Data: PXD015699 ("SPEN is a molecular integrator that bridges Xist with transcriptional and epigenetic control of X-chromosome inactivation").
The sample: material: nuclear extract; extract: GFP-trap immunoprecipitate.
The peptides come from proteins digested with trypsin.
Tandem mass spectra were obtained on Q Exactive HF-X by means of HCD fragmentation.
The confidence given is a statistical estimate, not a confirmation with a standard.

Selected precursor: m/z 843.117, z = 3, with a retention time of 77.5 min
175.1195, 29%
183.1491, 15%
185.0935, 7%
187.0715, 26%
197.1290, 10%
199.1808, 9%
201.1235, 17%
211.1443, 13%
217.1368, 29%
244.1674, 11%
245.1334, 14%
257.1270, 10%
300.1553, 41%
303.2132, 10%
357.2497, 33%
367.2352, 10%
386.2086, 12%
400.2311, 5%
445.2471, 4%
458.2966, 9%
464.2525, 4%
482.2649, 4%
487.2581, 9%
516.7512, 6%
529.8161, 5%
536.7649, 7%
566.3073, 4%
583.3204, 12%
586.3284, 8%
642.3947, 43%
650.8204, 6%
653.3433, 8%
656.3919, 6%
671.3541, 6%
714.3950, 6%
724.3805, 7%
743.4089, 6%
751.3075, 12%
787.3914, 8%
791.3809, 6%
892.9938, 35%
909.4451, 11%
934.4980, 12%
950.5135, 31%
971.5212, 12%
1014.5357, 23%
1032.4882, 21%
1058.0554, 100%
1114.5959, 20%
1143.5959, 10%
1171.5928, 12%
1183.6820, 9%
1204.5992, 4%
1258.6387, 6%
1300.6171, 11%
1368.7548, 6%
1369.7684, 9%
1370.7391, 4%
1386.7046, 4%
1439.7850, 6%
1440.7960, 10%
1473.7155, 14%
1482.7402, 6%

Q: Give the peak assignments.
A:
175.1195,y1
183.1491,int(PL-CO)
187.0715,b2
201.1235,int(IS)
211.1443,int(PL)
300.1553,b3
303.2132,y2
482.2649,b5-H2O
642.3947,y5
656.3919,y11 2+
892.9938,y16 2+
950.5135,y17 2+
1014.5357,y18 2+
1058.0554,y19 2+
1114.5959,y20 2+
1440.7960,y12

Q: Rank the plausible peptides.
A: EGLISQDGSSLEALLRTDPLEKR (99%)

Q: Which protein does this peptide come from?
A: Zinc finger protein ubi-d4 (Dpf2, Q61103), residues 109 to 131.

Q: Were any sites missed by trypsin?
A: The missed-cleavage count is 2, with no cut after R16 and K22.

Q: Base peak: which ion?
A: The ion at m/z 1058.0554 is y19 2+, corresponding to the last 19 residues (SQDGSSLEALLRTDPLEKR), charge 2+.

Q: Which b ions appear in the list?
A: b2 and b3.